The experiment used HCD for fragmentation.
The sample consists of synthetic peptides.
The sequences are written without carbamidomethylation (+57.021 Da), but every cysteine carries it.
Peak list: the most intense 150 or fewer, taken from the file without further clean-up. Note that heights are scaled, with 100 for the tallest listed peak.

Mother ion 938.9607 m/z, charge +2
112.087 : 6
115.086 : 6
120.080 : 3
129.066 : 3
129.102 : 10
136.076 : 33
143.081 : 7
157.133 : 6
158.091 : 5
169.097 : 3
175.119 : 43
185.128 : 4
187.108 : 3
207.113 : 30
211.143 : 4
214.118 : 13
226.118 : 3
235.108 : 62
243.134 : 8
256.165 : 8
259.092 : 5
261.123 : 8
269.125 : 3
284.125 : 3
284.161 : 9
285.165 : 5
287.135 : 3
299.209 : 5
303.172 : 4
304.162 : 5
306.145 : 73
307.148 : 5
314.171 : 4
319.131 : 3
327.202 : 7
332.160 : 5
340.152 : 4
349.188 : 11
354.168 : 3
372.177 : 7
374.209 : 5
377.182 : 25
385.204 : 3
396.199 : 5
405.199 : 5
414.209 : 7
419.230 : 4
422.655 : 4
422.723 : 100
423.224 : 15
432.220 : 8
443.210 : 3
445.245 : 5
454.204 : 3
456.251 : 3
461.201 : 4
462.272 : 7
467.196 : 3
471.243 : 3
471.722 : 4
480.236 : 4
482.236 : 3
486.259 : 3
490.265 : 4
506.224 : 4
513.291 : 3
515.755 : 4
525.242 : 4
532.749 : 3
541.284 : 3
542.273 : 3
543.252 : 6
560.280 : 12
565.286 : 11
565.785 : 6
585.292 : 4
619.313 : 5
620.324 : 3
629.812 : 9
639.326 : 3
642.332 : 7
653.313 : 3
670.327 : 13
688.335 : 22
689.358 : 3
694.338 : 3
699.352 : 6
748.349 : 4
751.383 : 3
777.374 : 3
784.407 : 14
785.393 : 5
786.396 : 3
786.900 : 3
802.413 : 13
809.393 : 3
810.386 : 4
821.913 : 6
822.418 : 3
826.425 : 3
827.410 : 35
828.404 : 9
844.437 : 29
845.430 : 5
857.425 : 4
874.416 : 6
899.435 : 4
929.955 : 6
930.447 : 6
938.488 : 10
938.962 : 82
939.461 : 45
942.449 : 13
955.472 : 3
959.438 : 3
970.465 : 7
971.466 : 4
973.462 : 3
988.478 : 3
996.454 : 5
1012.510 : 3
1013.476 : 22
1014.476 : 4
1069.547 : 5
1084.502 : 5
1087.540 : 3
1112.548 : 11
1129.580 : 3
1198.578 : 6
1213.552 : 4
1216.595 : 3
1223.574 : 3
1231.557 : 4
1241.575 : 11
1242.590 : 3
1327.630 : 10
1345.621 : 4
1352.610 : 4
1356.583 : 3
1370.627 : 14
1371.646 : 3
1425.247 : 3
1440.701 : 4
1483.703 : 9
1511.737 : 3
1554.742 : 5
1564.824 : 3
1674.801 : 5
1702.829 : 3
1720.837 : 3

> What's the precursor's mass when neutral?
Subtract 1.00728 from the m/z and multiply the result by 2: 1875.907 Da.

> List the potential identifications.
- YAAALEEVADGARQQER (prob. 99%)

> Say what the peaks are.
y1+ (175.119), y2+ (304.162), y3+ (432.220), y4+ (560.280), y7+ (844.437), y8++ (480.236), y9++ (515.755), y10+ (1129.580), y10++ (565.286), y11++ (629.812), y12++ (694.338), y15++ (821.913), y16++ (857.425), b2+ (235.108), b3+ (306.145), b4+ (377.182), b5+ (490.265), b6+ (619.313), b7+ (748.349), y1-NH3+ (158.091), y2-NH3+ (287.135), y3-H2O+ (414.209), y4-H2O+ (542.273), y4-NH3+ (543.252), y5-NH3+ (699.352), y7-H2O+ (826.425), y7-NH3+ (827.410), y8-NH3+ (942.449), y8-NH3++ (471.722), y9-NH3+ (1013.476), y10-NH3+ (1112.548), y11-NH3+ (1241.575), y12-NH3+ (1370.627), y13-NH3+ (1483.703), y14-NH3+ (1554.742), a2+ (207.113), a4+ (349.188), a5+ (462.272), precursor-H2O++ (929.955), precursor++ (938.962), internal AA-CO (115.086), internal GA (129.066), internal AA (143.081), internal AL-CO (157.133), internal AL (185.128), internal AAA (214.118), internal LE (243.134), internal AAL (256.165), internal EE (259.092), internal RQ (285.165), internal ALE (314.171), internal AAAL (327.202), internal LEE-H2O (354.168), internal LEE (372.177), internal ALEE (443.210), internal LEEV (471.243), R-NH3 immonium (112.087), Y immonium (136.076), b3+ isotope (307.148), y10++ isotope (565.785), y15++ isotope (822.418), precursor++ isotope (939.461), y9-NH3+ isotope (1014.476)

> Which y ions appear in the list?
y1, y2, y3, y4, y7, y8, y9, y10, y11, y12, y15 and y16.

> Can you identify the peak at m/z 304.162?
The signal at m/z 304.162 corresponds to y2+, namely the last 2 residues (ER), charge 1+.